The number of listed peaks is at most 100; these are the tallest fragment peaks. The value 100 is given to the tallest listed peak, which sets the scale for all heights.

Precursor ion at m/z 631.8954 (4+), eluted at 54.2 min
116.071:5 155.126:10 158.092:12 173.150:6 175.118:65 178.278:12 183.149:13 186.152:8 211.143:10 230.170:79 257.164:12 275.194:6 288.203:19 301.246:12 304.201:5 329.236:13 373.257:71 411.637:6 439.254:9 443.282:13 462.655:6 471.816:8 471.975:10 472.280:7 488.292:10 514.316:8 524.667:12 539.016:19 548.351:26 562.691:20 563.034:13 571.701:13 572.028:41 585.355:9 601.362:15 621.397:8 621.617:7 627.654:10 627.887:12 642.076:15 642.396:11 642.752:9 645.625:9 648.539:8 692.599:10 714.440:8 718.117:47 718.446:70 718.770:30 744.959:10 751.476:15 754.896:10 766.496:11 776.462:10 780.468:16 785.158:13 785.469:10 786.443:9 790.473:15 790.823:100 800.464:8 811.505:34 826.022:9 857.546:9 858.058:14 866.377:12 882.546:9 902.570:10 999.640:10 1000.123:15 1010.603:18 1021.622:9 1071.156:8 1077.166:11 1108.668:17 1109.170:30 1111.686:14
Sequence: [TMT6plex]-VNAAK[TMT6plex]NK[TMT6plex]TGAAPIIDVVR 99%
Formula: C104[13C]12H201N28[15N]3O30
Share of listed intensity explained: 49%
Bond coverage: 15 of 17
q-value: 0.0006
Precursor neutral mass: 2523.552 Da
Residues whose order the peaks leave open: N6-K7
Assignments: cleaved tag = 230.170, y3 = 373.257, b15 3+ 13C = 718.446, y1 = 175.118, b15 3+ = 718.117, b11 3+ = 572.028, y7 = 811.505, b10 3+ = 548.351, y10 = 1010.603, y5 = 601.362, b13 3+ = 642.076, b1 = 329.236, b2 = 443.282, y2-NH3 = 257.164, b9 3+ = 524.667, a1 = 301.246, y1-NH3 = 158.092, b7 3+ = 471.975, y4 = 488.292, int PIID = 439.254, b11 2+ = 857.546, b4 = 585.355, y8 = 882.546, b5 2+ = 471.816, y6 = 714.440, b3 = 514.316

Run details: Species listed for the study: Homo sapiens and Rattus norvegicus. Proteolytic enzyme: Arg-C. Fragmentation by HCD; spectra measured on Orbitrap Fusion Lumos.